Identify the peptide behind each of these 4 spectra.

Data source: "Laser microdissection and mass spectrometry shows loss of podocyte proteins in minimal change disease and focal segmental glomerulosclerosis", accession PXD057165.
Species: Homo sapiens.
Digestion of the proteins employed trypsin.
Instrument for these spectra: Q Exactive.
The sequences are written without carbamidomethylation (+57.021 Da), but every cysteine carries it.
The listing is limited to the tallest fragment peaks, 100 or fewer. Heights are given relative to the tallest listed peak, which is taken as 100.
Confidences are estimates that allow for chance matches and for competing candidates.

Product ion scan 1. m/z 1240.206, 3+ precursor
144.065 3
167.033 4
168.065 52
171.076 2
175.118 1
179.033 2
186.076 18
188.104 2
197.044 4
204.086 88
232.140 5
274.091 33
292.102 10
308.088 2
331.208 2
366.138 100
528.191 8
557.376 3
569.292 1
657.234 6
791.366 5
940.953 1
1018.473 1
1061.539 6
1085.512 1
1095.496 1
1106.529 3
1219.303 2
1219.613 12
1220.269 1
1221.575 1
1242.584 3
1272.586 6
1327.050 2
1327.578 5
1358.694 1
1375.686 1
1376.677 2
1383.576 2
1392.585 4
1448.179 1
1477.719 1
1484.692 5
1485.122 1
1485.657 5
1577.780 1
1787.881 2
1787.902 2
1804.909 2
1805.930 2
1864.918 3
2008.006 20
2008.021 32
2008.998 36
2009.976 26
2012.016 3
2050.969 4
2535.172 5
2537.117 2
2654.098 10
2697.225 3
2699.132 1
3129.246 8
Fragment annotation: y1 (175.12), y2 (232.14), y3 (331.21), y5 (557.38), y10 (1061.54), y12 (1219.61), y14 (1375.69), y16 (1577.78), b6-NH3 (569.29), HexNAc fragment (144.07), HexNAc-2H2O (168.07), HexNAc-H2O (186.08), HexNAc (204.09), NeuAc-H2O (274.09), NeuAc (292.10), HexHexNAc (366.14), Hex2HexNAc (528.19), HexHexNAcNeuAc (657.23), Y0 (1804.91), Y1 (2008.01), Y4 (2535.17), Y5 (2697.23), y14 iso1 (1376.68), Y1 iso1 (2009.00)
Best match: LN(HexNAc4Hex5NeuAc1)TTGVSAGCTADLLVGR [probable]
Mods: an N-glycan of composition HexNAc4Hex5NeuAc1 on N2

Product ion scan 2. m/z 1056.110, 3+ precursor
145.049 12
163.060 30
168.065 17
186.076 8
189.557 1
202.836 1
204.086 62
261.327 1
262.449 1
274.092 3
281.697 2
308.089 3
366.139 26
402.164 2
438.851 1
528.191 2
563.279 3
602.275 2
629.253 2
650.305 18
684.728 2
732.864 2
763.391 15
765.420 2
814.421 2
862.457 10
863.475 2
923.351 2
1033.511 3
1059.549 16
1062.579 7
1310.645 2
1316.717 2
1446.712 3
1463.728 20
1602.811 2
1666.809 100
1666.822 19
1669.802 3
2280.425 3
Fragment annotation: y5 (563.28), y6 (650.31), y7 (763.39), y8 (862.46), y10 (1062.58), b4 (402.16), b6 (602.28), b8 (814.42), HexNAc-2H2O (168.07), HexNAc-H2O (186.08), HexNAc (204.09), HexHexNAc (366.14), Hex2HexNAc (528.19), Y0 (1463.73), Y1 (1666.81)
Best match: SEN(HexNAc2Hex8)ASLVLSSSNQK [probable]
Mods: an N-glycan of composition HexNAc2Hex8 on N3

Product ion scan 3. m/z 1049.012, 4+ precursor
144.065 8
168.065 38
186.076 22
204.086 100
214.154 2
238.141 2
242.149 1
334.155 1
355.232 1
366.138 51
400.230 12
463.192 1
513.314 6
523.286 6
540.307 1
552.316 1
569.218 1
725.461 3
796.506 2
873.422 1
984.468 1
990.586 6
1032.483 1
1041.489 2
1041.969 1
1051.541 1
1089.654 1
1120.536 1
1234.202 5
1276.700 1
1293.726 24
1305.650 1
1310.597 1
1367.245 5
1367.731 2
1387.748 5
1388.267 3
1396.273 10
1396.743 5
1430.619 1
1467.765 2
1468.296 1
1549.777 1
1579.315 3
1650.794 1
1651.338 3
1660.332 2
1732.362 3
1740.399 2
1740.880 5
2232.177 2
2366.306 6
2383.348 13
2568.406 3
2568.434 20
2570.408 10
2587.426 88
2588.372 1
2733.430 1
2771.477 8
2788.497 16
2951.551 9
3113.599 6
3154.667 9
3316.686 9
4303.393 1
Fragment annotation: y4 (400.23), y5 (513.31), y7 (725.46), y8 (796.51), y10 (990.59), y11 (1089.65), b2 (242.15), b3 (355.23), b5 (540.31), b5-NH3 (523.29), b12-H2O (1276.70), a2 (214.15), HexNAc fragment (144.07), HexNAc-2H2O (168.07), HexNAc-H2O (186.08), HexNAc (204.09), HexHexNAc (366.14), Y1²⁺ (1293.73), Y2+Fuc²⁺ (1468.30), Y0 (2383.35), Y3 (2951.55), Y4 (3113.60)
Best match: QLINALQINNTAVGHALVLPAGR plus an N-glycan near 1810 Da; its composition is open [probable]

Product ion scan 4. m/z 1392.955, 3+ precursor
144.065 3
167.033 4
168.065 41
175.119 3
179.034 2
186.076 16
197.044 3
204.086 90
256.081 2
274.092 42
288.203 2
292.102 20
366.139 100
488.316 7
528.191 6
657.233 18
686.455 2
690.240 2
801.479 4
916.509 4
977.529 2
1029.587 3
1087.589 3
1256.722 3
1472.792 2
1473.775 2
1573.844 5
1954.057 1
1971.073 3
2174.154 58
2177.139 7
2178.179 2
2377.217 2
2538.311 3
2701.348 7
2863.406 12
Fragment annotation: y1 (175.12), y2 (288.20), y4 (488.32), y6 (686.46), y7 (801.48), y8 (916.51), y9 (1029.59), y11 (1256.72), y13 (1472.79), y14 (1573.84), HexNAc fragment (144.07), HexNAc-2H2O (168.07), HexNAc-H2O (186.08), HexNAc (204.09), NeuAc-H2O (274.09), NeuAc (292.10), HexHexNAc (366.14), Hex2HexNAc (528.19), HexHexNAcNeuAc (657.23), Y1²⁺ (1087.59), Y0 (1971.07), Y1 (2174.15), Y2 (2377.22), Y4 (2701.35), Y5 (2863.41)
Best match: AVN(HexNAc4Hex5NeuAc2)ITSENLIDDVVSLIR at M+1 [probable]
Mods: an N-glycan of composition HexNAc4Hex5NeuAc2 on N3